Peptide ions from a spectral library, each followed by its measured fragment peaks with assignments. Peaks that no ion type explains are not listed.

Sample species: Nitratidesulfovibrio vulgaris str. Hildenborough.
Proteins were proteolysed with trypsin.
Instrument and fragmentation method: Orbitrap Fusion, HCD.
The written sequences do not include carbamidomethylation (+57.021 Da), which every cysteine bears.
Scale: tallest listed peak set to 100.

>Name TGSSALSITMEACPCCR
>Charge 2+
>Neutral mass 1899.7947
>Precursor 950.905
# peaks
386.169;11 [b(5)-H2O+]
404.178;9 [b(5)+]
499.253;11 [b(6)-H2O+]
586.284;19 [b(7)-H2O+]
592.236;49 [y(4)+]
752.266;34 [y(5)+]
823.306;34 [y(6)+]
1083.385;34 [y(8)+]
1184.438;100 [y(9)+]
1297.518;13 [y(10)+]
1384.549;43 [y(11)+]
Chance of being right: 0.99

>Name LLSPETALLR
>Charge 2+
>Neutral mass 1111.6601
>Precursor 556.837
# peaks
175.119;22 [y(1)+]
199.181;58 [a(2)+]
227.176;31 [b(2)+]
400.237;42 [y(7)++]
573.376;23 [y(5)+]
702.417;23 [y(6)+]
799.471;52 [y(7)+]
886.502;100 [y(8)+]
Chance of being right: 0.99